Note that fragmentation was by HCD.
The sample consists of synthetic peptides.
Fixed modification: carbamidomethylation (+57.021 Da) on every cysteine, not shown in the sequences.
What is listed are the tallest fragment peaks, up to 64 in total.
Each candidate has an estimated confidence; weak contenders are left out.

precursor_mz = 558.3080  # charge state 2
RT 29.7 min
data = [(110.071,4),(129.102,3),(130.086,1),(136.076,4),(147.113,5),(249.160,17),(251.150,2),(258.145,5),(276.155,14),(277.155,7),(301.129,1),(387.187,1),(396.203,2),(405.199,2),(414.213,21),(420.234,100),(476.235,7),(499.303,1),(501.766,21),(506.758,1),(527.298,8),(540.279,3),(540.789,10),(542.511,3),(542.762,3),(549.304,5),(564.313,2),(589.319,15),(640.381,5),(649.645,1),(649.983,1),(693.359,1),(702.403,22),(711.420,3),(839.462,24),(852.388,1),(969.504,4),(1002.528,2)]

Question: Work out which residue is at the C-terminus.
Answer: Lysine (K)

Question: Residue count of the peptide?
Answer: It has 9 residues.

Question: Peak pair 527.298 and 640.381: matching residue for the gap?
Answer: Peak-to-peak difference 113.083; matches leucine or isoleucine (L/I), residue mass 113.084.

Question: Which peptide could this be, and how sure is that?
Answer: LYHLLAEEK (secure, 99%)

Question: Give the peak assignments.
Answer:
147.113 → y1+
276.155 → y2+
405.199 → y3+
476.235 → y4+
589.319 → y5+
702.403 → y6+
839.462 → y7+
420.234 → y7++
1002.528 → y8+
501.766 → y8++
277.155 → b2+
414.213 → b3+
527.298 → b4+
640.381 → b5+
711.420 → b6+
969.504 → b8+
129.102 → y1-H2O+
130.086 → y1-NH3+
258.145 → y2-H2O+
387.187 → y3-H2O+
396.203 → b3-H2O+
249.160 → a2+
499.303 → a4+
549.304 → precursor-H2O++
251.150 → int. HL
301.129 → int. YH
110.071 → H immonium
136.076 → Y immonium

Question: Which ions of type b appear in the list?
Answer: b2, b3, b4, b5, b6 and b8.